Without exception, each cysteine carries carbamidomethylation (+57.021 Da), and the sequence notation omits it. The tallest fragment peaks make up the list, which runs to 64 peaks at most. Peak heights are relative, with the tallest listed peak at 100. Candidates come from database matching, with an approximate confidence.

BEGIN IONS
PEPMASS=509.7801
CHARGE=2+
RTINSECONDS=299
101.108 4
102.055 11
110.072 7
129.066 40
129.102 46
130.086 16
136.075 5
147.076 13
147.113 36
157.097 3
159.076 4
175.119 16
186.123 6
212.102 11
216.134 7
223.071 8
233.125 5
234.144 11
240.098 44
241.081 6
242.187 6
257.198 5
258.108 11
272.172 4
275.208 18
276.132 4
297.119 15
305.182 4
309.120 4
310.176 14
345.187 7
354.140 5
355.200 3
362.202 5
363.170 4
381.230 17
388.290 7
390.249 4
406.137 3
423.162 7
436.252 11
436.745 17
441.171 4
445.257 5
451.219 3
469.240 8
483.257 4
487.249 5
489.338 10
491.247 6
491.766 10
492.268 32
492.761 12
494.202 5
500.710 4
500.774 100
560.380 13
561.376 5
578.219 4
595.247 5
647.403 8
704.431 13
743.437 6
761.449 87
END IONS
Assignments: y1 +K = 147.113; y2 +K = 275.208; y3 +L = 388.290; y4 +T = 489.338; y5 +A = 560.380; y6 +S = 647.403; y7 +G = 704.431; y8 +G = 761.449; y8(2+) = 381.230; y9(2+) +Q = 445.257; b2 +EQ = 258.108; y1-H2O = 129.102; y1-NH3 = 130.086; y2-H2O = 257.198; y8-H2O = 743.437; y9-H2O(2+) = 436.252; y9-NH3(2+) = 436.745; b2-H2O = 240.098; b2-NH3 = 241.081; b3-H2O = 297.119; b4-H2O = 354.140; b5-H2O = 441.171; a1 = 102.055; prec-H2O(2+) = 500.774; internal SA = 159.076; internal LK = 242.187; imm K = 101.108
Top candidate: EQGGSATLKK
Posterior probability: 99%
PTMs: none; Molecular formula: C42H75N13O16; Mass error: +0.2 ppm; Source protein: Uridine 5'-monophosphate synthase (AXG93_977s1020, A0A176WBH2); Measured neutral mass: 1017.546 Da; Order taken from the database: none

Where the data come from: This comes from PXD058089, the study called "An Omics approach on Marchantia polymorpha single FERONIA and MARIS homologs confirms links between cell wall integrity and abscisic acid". Sample from Marchantia polymorpha. Sample conditions: run type: fraction series; material: thallus with rhizoids; pooled conditions: Tak-1, Tak-2, Mpfer-1, Mpmri-1; extract: strong cation exchange fractionation; fraction: SCX fraction 7. Digest: trypsin. Fragmentation was carried out by HCD, with Q Exactive Plus as the instrument.